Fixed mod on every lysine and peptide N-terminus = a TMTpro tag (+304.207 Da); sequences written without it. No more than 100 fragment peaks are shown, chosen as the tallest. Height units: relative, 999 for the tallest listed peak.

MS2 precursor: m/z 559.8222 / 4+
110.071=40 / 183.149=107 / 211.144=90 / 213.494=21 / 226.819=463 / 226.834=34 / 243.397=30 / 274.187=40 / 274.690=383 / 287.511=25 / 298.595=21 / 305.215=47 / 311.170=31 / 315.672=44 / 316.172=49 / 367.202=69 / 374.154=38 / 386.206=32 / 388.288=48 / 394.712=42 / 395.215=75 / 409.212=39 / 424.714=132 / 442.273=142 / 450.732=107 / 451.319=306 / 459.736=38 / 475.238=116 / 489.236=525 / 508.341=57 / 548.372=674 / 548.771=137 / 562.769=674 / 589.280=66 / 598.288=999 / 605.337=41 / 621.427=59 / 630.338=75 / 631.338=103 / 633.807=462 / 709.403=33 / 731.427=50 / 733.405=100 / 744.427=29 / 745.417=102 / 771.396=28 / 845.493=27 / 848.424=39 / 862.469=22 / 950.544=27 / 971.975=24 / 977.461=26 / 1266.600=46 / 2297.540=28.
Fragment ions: 451.319 = y1; 548.372 = y2; 274.690 = y2++; 442.273 = b1; 605.337 = b2; 367.202 = b3++; 848.424 = b4; 424.714 = b4++; 977.461 = b5; 489.236 = b5++; 562.769 = b6++; 598.288 = b7++; 1266.600 = b8; 633.807 = b8++; 589.280 = b7-H2O++; 183.149 = int. IP-CO; 211.144 = int. IP; 110.071 = H immonium; 305.215 = whole tag
Sequences that fit:
1. HYQDEFAAIPLVPK, 0.99
Molecular formula: C93[13C]14H164N20[15N]4O27 | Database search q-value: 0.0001

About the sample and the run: For digestion, trypsin was used. Spectra from Orbitrap Fusion Lumos.